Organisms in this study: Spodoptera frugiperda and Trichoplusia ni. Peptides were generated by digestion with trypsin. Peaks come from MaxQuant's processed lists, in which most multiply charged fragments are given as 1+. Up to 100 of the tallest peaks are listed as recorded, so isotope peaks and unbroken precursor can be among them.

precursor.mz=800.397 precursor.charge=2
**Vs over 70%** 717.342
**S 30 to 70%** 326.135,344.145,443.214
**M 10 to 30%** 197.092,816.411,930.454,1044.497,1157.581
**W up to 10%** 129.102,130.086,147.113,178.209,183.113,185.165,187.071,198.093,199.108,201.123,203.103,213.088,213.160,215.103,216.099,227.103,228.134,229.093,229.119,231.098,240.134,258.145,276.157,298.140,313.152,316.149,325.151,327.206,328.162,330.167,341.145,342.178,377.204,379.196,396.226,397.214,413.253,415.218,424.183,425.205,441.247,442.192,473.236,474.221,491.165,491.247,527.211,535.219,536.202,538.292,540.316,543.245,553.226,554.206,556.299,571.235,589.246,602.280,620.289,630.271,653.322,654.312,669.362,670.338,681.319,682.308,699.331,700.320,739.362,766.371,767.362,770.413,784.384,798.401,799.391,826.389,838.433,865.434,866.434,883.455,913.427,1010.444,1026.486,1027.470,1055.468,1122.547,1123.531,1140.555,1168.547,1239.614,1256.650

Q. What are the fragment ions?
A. 129.102 = y1-H2O | 130.086 = y1-NH3 | 147.113 = y1 | 185.165 = internal-VI-CO | 197.092 = b2-H2O | 199.108 = internal-PE-CO | 201.123 = internal-EV-CO | 203.103 = internal-TE-CO | 213.088 = internal-TE-H2O | 213.160 = internal-VI | 215.103 = b2 | 216.099 = internal-NT | 227.103 = internal-PE | 228.134 = internal-IN | 229.093 = internal-NN | 229.119 = internal-EV | 231.098 = internal-TE | 258.145 = y2-H2O | 276.157 = y2 | 316.149 = a3 | 326.135 = b3-H2O | 327.206 = internal-VIN | 328.162 = internal-NNV | 330.167 = internal-TEV | 341.145 = internal-PEN | 342.178 = internal-INN | 344.145 = b3 | 377.204 = y3 | 415.218 = a4 | 425.205 = b4-H2O | 441.247 = internal-VINN | 442.192 = internal-PENT | 443.214 = b4 | 473.236 = y4-H2O | 474.221 = y4-NH3 | 491.247 = y4 | 538.292 = b5-H2O | 556.299 = b5 | 571.235 = internal-PENTE | 602.280 = y5-H2O | 620.289 = y5 | 670.338 = b6 | 699.331 = y6-H2O | 700.320 = y6-NH3 | 717.342 = y6 | 766.371 = b7-H2O | 767.362 = b7-NH3 | 784.384 = b7 | 798.401 = y7-H2O | 816.411 = y7 | 866.434 = b8-NH3 | 883.455 = b8 | 913.427 = y8-NH3 | 930.454 = y8 | 1026.486 = y9-H2O | 1027.470 = y9-NH3 | 1044.497 = y9 | 1140.555 = y10-NH3 | 1157.581 = y10 | 1239.614 = y11-NH3 | 1256.650 = y11

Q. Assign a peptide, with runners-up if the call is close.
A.
1. (+42.01)-ATEVINNVPENTEK (prob. 99%)